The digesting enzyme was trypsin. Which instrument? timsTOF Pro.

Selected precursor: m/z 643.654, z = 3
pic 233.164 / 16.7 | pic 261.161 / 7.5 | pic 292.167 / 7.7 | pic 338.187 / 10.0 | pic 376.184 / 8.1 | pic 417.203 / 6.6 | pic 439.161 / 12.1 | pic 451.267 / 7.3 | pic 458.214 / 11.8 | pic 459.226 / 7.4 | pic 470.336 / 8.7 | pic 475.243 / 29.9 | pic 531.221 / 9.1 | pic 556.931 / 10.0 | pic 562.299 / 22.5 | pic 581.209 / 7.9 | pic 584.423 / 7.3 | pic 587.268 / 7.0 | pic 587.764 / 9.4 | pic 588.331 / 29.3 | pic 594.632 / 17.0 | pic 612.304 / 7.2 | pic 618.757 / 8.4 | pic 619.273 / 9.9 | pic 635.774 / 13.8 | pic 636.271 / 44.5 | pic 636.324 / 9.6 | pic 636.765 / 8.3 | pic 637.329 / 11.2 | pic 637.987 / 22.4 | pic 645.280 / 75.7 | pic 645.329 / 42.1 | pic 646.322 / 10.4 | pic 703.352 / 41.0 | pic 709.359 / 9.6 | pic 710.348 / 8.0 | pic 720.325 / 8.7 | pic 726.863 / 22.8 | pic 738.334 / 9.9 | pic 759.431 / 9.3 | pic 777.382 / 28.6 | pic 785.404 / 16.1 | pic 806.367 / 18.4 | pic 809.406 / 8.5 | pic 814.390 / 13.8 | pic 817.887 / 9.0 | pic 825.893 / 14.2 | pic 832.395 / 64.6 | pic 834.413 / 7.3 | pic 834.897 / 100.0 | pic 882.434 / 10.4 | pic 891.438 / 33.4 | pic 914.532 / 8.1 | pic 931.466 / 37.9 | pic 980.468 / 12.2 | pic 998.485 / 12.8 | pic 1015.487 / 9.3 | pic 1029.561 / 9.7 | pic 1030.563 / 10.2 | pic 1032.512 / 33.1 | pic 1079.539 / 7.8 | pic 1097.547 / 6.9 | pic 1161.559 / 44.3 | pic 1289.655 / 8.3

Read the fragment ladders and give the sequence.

Given a precursor m/z of 643.654 and a charge of 3+, the neutral mass equals 1927.940 Da.

Beginning at water plus a proton (19.018), read the y ions from the C-terminus:
y2 338.187: +319.169 = possibly R + Y (order not shown)
y3 475.243: +137.056 = H
y4 588.331: +113.088 = L/I
y5 703.352: +115.021 = D
y6 832.395: +129.043 = E
y7 931.466: +99.071 = V
y8 1032.512: +101.046 = T
y9 1161.559: +129.047 = E
y10 1289.655: +128.096 = K
Step from the last y ion to MH+: 639.29 = an unresolved gap

In the b series, reading runs from the N-terminus and begins at a proton (1.007):
b2 261.161: +260.154 = possibly F + L/I (order not shown)
b3 376.184: +115.023 = D
b ion 998.485: +622.301 = an unresolved gap
b ion 1097.547: +99.062 = V

Joining the ladders at b 376.184 and y 1289.655: 264.12 = possibly T + Y (order not shown)

What the steps support is <260.154>D<264.12>KETVEDLH<319.169>; they leave the rest open. Each L may be isoleucine.

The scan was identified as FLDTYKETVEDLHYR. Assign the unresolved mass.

Gap 260.154 -> FL (260.152)
Gap 264.12 -> TY (264.111)
Gap 319.169 -> YR (319.164)
The peptide's calculated mass is 1927.932 Da.

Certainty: secure
Peak annotations:
233.164 a2
261.161 b2
292.167 internal YK
338.187 y2
376.184 b3
458.214 y3-NH3
459.226 b4-H2O
475.243 y3
556.931 y13+++
588.331 y4
594.632 y14+++
636.324 y10-H2O++
637.987 precursor-NH3+++
645.329 y10++
703.352 y5
726.863 y11++
777.382 y12++
814.390 y6-H2O
825.893 y13-H2O++
832.395 y6
834.897 y13++
882.434 y14-H2O++
891.438 y14++
931.466 y7
980.468 b8-H2O
998.485 b8
1015.487 y8-NH3
1032.512 y8
1079.539 b9-H2O
1097.547 b9
1161.559 y9
1289.655 y10